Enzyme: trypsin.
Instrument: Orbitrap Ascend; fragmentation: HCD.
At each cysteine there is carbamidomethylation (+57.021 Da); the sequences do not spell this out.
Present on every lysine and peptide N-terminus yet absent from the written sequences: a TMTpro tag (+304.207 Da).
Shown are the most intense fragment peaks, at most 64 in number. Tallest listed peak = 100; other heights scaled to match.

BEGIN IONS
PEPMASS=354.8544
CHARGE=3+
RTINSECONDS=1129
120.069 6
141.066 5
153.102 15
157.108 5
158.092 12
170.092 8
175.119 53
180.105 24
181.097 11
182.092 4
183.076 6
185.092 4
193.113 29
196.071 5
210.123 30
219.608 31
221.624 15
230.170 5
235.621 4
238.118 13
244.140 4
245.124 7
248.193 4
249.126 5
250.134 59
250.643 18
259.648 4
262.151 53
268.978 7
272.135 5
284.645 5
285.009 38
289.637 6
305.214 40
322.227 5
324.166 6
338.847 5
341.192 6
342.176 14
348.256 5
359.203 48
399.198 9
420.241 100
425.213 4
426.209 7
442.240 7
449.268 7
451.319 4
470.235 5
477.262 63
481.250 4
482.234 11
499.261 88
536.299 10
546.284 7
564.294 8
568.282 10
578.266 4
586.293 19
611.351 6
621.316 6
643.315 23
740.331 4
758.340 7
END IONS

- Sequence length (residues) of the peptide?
  Peptide length = 8 residues.

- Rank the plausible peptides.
  DGSGT(-18.01)PSR [0.90]

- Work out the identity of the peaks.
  {"int GT(-18.01)": 141.07, "int T(-18.01)P-28": 153.10, "y1-18": 157.11, "y1-17": 158.09, "y1": 175.12, "y3^2": 180.11, "int T(-18.01)P": 181.10, "int PS": 185.09, "y4^2": 221.62, "int GT(-18.01)P": 238.12, "y2-18": 244.14, "y2-17": 245.12, "y5^2": 250.13, "y2": 262.15, "y6-18^2": 284.65, "intact tag": 305.21, "y3-18": 341.19, "y3-17": 342.18, "y3": 359.20, "b1": 420.24, "y4-17": 425.21, "y4": 442.24, "a2": 449.27, "b2": 477.26, "y5-18": 481.25, "y5-17": 482.23, "y5": 499.26, "a3": 536.30, "b3-18": 546.28, "b3": 564.29, "y6-18": 568.28, "y6": 586.29, "b4": 621.32, "y7": 643.32}